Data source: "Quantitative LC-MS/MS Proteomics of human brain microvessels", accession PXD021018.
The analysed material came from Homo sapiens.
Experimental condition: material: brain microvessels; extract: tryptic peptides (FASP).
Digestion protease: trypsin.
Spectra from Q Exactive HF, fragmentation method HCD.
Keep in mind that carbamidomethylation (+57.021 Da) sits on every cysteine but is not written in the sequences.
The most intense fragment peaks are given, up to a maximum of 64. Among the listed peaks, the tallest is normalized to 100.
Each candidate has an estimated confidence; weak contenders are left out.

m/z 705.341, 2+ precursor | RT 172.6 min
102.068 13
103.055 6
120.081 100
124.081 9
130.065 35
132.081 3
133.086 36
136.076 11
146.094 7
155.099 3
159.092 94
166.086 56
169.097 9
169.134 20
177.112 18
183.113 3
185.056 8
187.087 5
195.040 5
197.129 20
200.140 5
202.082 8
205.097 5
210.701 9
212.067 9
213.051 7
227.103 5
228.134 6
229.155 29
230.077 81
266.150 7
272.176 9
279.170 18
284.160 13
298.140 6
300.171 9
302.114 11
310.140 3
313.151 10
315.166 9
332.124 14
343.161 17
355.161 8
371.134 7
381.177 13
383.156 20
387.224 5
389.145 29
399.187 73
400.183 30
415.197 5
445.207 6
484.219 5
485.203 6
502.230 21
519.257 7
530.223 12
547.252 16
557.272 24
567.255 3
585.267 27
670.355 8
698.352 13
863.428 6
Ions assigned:
mz,ion
166.086,y1
279.170,y2
863.428,y7
230.077,b2
343.161,b3
400.183,b4
547.252,b5
212.067,b2-H2O
213.051,b2-NH3
383.156,b4-NH3
530.223,b5-NH3
202.082,a2
315.166,a3
519.257,a5
169.134,internal PV-CO
197.129,internal PV
200.140,internal NL-CO
205.097,internal GF
228.134,internal NL
266.150,internal PVS-H2O
272.176,internal WL-CO
284.160,internal PVS
300.171,internal WL
302.114,internal DW
371.134,internal SDW-H2O
389.145,internal SDW
399.187,internal PVSD
415.197,internal DWL
502.230,internal SDWL
585.267,internal PVSDW
698.352,internal PVSDWL
120.081,immonium F
159.092,immonium W
Peptide call: DNLGFPVSDWLF
Probability correct: 0.99
Mods: none; Elemental formula: C68H92N14O19; Theoretical neutral mass: 1408.6663 Da; Bonds covered: 6 of 11; Protein match: CAAX prenyl protease 1 homolog (ZMPSTE24, O75844); Protein's organism: Homo sapiens; Specificity: one end was not made by the enzyme